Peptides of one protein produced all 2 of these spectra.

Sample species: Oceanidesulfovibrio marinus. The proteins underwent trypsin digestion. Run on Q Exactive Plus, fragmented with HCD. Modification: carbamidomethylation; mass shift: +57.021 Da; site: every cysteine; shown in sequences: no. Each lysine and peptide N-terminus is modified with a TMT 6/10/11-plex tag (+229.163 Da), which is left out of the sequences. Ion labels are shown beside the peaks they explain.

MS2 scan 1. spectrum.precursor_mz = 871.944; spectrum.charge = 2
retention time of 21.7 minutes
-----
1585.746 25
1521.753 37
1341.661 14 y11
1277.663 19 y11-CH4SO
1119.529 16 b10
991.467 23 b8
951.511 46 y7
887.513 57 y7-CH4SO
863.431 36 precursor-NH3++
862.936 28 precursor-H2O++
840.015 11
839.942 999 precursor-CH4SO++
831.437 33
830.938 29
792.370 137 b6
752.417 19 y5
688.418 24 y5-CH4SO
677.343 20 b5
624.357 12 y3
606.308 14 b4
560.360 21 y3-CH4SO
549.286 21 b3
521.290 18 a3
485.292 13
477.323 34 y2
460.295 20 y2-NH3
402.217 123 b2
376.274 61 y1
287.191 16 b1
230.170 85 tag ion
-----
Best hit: GDFGADAQGAM[Oxidation]TK
Confidence in the match: firm
Not ruled out: none in contention

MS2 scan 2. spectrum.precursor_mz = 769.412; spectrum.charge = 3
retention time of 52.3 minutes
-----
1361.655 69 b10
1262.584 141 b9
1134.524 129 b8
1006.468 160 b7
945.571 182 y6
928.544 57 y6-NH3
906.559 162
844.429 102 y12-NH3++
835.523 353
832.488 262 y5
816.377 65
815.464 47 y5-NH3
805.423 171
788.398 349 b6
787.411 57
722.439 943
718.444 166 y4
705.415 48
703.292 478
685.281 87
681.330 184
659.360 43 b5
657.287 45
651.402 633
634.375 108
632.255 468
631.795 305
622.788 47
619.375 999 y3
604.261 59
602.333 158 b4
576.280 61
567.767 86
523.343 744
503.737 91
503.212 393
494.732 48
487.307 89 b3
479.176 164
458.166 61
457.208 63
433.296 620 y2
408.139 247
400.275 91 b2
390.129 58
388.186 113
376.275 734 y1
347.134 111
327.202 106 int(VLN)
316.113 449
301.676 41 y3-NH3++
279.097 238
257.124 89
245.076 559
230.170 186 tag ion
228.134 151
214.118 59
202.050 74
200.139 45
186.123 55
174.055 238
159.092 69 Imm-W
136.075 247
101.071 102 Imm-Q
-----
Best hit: GLSDGEW[Dioxidation]QQVLNVWGK
Confidence in the match: good
Not ruled out: none in contention

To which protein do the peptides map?
Myoglobin (MB, P68082, Equus caballus).

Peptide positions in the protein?
GLSDGEWQQVLNVWGK (2-17), GDFGADAQGAMTK (122-134).

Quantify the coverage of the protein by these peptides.
19% coverage, from 29 of 154 residues.